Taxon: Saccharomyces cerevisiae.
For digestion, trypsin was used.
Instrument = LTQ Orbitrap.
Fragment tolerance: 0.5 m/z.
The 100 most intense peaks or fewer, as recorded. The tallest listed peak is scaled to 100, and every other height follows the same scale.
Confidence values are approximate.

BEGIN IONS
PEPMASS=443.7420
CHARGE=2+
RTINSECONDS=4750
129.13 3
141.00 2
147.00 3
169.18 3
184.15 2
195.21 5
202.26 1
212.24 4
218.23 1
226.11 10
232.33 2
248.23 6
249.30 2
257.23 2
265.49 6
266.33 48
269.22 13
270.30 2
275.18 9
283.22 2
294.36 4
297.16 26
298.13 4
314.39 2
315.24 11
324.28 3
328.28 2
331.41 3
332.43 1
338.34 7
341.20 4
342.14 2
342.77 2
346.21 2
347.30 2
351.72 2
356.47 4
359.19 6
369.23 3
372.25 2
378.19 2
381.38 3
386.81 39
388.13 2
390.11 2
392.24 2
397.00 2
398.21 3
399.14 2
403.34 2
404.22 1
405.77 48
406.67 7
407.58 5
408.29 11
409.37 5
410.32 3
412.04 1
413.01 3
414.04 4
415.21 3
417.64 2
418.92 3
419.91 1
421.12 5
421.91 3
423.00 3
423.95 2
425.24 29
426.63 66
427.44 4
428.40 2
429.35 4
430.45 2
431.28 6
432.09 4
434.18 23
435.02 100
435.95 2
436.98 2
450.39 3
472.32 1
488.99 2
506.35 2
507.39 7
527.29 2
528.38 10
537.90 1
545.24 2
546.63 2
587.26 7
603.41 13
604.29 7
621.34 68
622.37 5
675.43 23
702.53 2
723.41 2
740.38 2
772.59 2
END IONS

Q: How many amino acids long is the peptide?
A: A total of 7 residues.

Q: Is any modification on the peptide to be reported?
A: Yes; a heavy SILAC label on K7.

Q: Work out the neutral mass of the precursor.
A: 885.469 Da, calculated as (m/z − 1.00728) × 2.

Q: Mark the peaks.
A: 195.21 [b2-NH3+], 212.24 [b2+], 248.23 [y2-H2O+], 266.33 [y2+], 341.20 [b3-H2O+], 359.19 [b3+], 381.38 [y3+], 386.81 [y6++], 435.02 [p-H2O++], 506.35 [b4+], 528.38 [y4+], 603.41 [b5-H2O+], 621.34 [b5+], 622.37 [b5+ isotope], 675.43 [y5+]

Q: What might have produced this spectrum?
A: NPFFDLK(+6.02)
Confidence: firm
Lower-ranked matches: nothing close